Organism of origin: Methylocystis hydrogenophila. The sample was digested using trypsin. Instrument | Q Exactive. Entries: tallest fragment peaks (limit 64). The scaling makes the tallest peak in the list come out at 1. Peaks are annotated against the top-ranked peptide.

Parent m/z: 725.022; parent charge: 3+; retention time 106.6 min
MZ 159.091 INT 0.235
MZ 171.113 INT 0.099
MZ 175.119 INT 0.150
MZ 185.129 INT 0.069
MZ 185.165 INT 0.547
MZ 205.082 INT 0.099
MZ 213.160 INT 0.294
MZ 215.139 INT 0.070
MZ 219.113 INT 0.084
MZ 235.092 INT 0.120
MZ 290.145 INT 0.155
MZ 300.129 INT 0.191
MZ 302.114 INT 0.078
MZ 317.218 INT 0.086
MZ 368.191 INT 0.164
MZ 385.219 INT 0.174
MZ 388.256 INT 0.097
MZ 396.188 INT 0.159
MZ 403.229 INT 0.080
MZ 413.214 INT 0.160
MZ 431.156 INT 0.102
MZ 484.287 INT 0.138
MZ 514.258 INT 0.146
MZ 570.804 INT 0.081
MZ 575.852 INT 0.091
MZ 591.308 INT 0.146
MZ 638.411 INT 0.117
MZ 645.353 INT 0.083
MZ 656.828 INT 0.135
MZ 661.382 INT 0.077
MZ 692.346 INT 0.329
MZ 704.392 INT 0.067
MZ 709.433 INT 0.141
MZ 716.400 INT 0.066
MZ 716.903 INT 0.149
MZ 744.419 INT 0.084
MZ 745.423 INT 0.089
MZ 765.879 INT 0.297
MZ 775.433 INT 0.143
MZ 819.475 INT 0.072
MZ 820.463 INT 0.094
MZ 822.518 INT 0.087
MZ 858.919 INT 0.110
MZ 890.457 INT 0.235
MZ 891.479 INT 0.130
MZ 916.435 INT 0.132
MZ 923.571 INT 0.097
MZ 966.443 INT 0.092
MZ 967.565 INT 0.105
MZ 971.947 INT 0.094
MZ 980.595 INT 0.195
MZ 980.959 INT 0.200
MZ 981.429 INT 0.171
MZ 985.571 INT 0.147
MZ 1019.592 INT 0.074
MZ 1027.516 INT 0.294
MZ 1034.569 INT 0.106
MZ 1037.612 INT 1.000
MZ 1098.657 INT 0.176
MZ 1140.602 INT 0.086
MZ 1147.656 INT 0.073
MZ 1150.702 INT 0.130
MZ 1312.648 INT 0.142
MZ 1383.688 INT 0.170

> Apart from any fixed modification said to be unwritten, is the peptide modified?
Modifications to report: none.

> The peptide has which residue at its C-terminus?
The residue is arginine (R).

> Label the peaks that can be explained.
159.091 (imm(W)) | 175.119 (y1) | 185.129 (internal-AL) | 185.165 (a2) | 213.160 (b2) | 215.139 (internal-TL) | 219.113 (internal-FA) | 290.145 (y2) | 302.114 (internal-DW) | 385.219 (y3-H2O) | 403.229 (y3) | 431.156 (internal-EDW) | 514.258 (y9++) | 570.804 (y10++) | 591.308 (y5) | 656.828 (y12++) | 692.346 (y13++) | 704.392 (y6) | 765.879 (y14++) | 775.433 (y7) | 858.919 (y15++) | 890.457 (y8) | 916.435 (y16++) | 971.947 (y17-H2O++) | 980.959 (y17++) | 1027.516 (y9) | 1140.602 (y10) | 1312.648 (y12) | 1383.688 (y13)

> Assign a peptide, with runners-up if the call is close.
1) VLEDWFAGDIHDALSTLDR [secure]

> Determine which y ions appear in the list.
y1, y2, y3, y5, y6, y7, y8, y9, y10, y12, y13, y14, y15, y16 and y17.